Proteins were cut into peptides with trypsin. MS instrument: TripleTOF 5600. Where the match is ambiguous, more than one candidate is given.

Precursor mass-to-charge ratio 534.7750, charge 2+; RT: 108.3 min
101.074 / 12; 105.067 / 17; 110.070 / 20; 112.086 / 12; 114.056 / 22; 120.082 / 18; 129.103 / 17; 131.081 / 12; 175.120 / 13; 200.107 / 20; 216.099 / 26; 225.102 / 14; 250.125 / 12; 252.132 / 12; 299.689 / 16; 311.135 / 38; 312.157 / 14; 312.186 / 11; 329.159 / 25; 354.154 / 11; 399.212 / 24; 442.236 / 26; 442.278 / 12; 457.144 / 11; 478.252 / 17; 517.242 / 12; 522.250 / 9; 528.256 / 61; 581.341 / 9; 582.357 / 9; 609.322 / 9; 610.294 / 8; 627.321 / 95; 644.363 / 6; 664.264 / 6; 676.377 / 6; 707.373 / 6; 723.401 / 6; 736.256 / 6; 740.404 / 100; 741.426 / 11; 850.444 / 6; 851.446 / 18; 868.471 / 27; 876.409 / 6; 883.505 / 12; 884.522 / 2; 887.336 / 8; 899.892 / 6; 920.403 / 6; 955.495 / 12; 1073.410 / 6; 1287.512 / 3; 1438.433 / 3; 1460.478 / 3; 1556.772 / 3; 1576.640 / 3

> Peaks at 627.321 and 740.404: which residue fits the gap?
The peaks are 113.083 apart, matching leucine or isoleucine (L/I) with residue mass 113.084.

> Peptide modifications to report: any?
Yes. To report: acetylation on the N-terminus.

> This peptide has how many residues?
9 residues.

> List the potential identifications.
* [Acetyl]-ASQLVESHR (99%)

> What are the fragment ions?
175.120 y1, 399.212 y3, 528.256 y4, 627.321 y5, 740.404 y6, 868.471 y7, 955.495 y8, 478.252 y8^2, 114.056 b1, 442.236 b4, 609.322 y5-H2O, 610.294 y5-NH3, 850.444 y7-H2O, 851.446 y7-NH3, 311.135 b3-H2O, 876.409 b8-H2O, 216.099 int. SQ, 110.070 immonium H, 112.086 immonium R-NH3

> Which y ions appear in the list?
y1, y3, y4, y5, y6, y7 and y8.

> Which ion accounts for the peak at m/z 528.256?
The peak at m/z 528.256 comes from y4, that is, the last 4 residues (ESHR), charge 1+.

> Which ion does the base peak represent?
The ion observed at m/z 740.404 is y6. It represents the last 6 residues (LVESHR), charge 1+.

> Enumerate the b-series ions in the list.
b1 and b4.